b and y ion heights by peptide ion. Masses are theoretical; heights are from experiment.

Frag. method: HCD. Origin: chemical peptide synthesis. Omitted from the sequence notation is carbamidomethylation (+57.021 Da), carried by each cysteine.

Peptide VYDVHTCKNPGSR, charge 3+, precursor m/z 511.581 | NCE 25
-----
(635.802 1000) <y11++>,
(717.333 742) <y12++>,
(636.296 649) <b11++>,
(416.225 217) <y4>,
(528.754 144) <y9++>,
(578.288 134) <y10++>,
(263.139 113) <b2>,
(502.237 93) <b8++>,
(559.258 82) <b9++>,
(530.268 62) <y5>,
(378.166 52) <b3>,
(460.224 52) <y8++>,
(208.616 41) <y4++>,
(658.363 21) <y6>,
(175.119 10) <y1>,
(265.638 10) <y5++>,
(614.293 10) <b5>,
(919.441 10) <y8>,
(1003.467 10) <b8>
-----

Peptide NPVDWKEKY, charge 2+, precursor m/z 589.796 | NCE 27
-----
(532.774 1000) <y8++>,
(868.420 450) <y6>,
(311.171 270) <b3>,
(499.259 250) <b8++>,
(753.393 190) <y5>,
(869.415 190) <b7>,
(212.103 180) <b2>,
(967.488 150) <y7>,
(182.081 140) <y1>,
(310.176 140) <y2>,
(426.198 130) <b4>,
(484.248 130) <y7++>,
(567.314 110) <y4>,
(439.219 80) <y3>,
(1064.541 50) <y8>,
(612.278 30) <b5>,
(377.200 20) <y5++>,
(434.714 20) <y6++>,
(740.373 20) <b6>,
(997.510 20) <b8>
-----

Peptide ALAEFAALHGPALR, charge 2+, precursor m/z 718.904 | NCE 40
-----
(185.128 1000) <b2>,
(513.314 800) <y5>,
(650.373 650) <y6>,
(256.166 420) <b3>,
(905.532 410) <y9>,
(834.494 380) <y8>,
(1052.600 310) <y10>,
(175.119 300) <y1>,
(763.457 290) <y7>,
(456.293 210) <y4>,
(1252.680 150) <y12>,
(1181.643 140) <y11>,
(385.208 120) <b4>,
(453.269 70) <y9++>,
(532.277 60) <b5>,
(603.314 60) <b6>,
(288.203 40) <y2>,
(382.232 30) <y7++>,
(417.751 30) <y8++>,
(526.804 30) <y10++>,
(359.240 20) <y3>,
(626.844 20) <y12++>,
(674.351 20) <b7>
-----

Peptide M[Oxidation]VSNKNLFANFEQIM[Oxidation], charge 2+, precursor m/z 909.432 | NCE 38
-----
(166.053 1000) <y1>,
(279.137 580) <y2>,
(247.111 240) <b2>,
(803.408 150) <b7>,
(690.324 110) <b6>,
(334.143 90) <b3>,
(641.816 80) <b11++>,
(568.282 70) <b10++>,
(576.281 70) <b5>,
(950.476 70) <b8>,
(1021.514 60) <b9>,
(511.260 50) <b9++>,
(1135.556 50) <b10>,
(402.208 40) <b7++>,
(448.186 40) <b4>,
(475.742 40) <b8++>,
(786.380 40) <y13++>,
(407.196 30) <y3>
-----

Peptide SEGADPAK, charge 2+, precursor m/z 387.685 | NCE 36
-----
(315.203 1000) <y3>,
(147.113 280) <y1>,
(218.150 240) <y2>,
(558.288 230) <y6>,
(217.082 160) <b2>,
(430.230 60) <y4>,
(274.103 40) <b3>,
(501.267 30) <y5>,
(687.331 10) <y7>
-----

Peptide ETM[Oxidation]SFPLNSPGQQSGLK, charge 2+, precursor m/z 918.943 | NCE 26
-----
(1225.654 1000) <y12>,
(814.442 230) <y8>,
(901.474 130) <y9>,
(1015.517 90) <y10>,
(613.330 70) <y12++>,
(1459.754 60) <y14>,
(686.865 50) <y13++>,
(378.133 40) <b3>,
(465.165 40) <b4>,
(1372.722 40) <y13>,
(404.250 30) <y4>,
(612.233 30) <b5>,
(1128.601 20) <y11>
-----

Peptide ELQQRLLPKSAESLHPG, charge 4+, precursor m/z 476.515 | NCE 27
-----
(511.767 1000) <y10++>,
(173.092 560) <y2>,
(511.623 530) <y14+++>,
(554.309 510) <y15+++>,
(468.937 200) <y13+++>,
(797.379 160) <y8>,
(510.267 130) <y5>,
(568.309 90) <y11++>,
(310.151 60) <y3>,
(463.241 60) <y9++>,
(592.004 50) <y16+++>,
(624.851 40) <y12++>,
(639.310 40) <y6>,
(710.347 40) <y7>,
(341.514 30) <y10+++>,
(423.235 30) <y4>,
(243.134 20) <b2>,
(255.637 20) <y5++>,
(881.520 20) <b7>,
(925.474 20) <y9>,
(399.193 10) <y8++>
-----